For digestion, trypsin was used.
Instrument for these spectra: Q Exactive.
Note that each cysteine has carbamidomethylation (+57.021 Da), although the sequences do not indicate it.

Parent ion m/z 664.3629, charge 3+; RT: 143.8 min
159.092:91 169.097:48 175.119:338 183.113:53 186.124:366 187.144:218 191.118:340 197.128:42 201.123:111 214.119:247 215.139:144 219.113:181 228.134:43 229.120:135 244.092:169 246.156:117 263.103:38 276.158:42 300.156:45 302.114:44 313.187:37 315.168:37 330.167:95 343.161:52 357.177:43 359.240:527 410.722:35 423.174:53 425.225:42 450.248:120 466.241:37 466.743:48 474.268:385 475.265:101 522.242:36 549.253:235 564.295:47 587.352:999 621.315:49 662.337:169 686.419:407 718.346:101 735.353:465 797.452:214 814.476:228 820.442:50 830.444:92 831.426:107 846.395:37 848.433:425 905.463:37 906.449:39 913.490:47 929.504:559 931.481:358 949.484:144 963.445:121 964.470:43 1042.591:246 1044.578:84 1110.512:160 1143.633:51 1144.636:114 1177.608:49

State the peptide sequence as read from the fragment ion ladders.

The precursor has m/z 664.3629 and charge 3+, which gives a neutral mass of 1990.067 Da.

y-ion series, C-terminus onward, starting at 19.018 (water plus a proton):
y1 175.119: +156.101 = R
y2 246.156: +71.037 = A
y3 359.240: +113.084 = L/I
y4 474.268: +115.028 = D
y5 587.352: +113.084 = L/I
y6 686.419: +99.067 = V
y7 814.476: +128.057 = Q
y8 929.504: +115.028 = D
y9 1042.591: +113.087 = L/I
y10 1143.633: +101.042 = T
MH+ minus the last y ion: 847.44 = a stretch of undetermined residues

b series from the N-terminal end, starting value H+ (1.007):
b2 214.119: +213.112 = tentatively G + R, or N + V, order unknown
b3 313.187: +99.068 = V
b4 450.248: +137.061 = H
b5 564.295: +114.047 = N
b6 621.315: +57.020 = G
b7 735.353: +114.038 = N
b8 848.433: +113.080 = L/I
b9 949.484: +101.051 = T
b11 1177.608: +228.124 = tentatively D + L/I, or E + V, order unknown

Partial sequence: {213.112}VHNGNLTLDQVLDLAR. Any L could be I.

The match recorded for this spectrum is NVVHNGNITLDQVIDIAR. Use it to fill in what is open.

The gap of 213.112 is NV, calculated 213.111.
The peptide's calculated mass is 1990.060 Da.

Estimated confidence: 0.99
Fragment ions: 587.352 = y5, 929.504 = y8, 359.240 = y3, 735.353 = b7, 848.433 = b8, 686.419 = y6, 474.268 = y4, 186.124 = a2, 931.481 = b9-H2O, 175.119 = y1, 214.119 = b2, 1042.591 = y9, 814.476 = y7, 187.144 = internal-IT-CO, 797.452 = y7-NH3, 244.092 = internal-DQ, 215.139 = internal-IT, 949.484 = b9, 229.120 = y4-NH3++, 450.248 = b4, 246.156 = y2, 330.167 = internal-TLD, 423.174 = internal-HNGN, 343.161 = internal-DQV, 1143.633 = y10, 820.442 = a8, 1177.608 = b11, 621.315 = b6, 564.295 = b5, 300.156 = internal-DIA, 357.177 = internal-LDQ, 228.134 = internal-NI, 197.128 = internal-IT-H2O, 466.241 = b9-H2O++, 313.187 = b3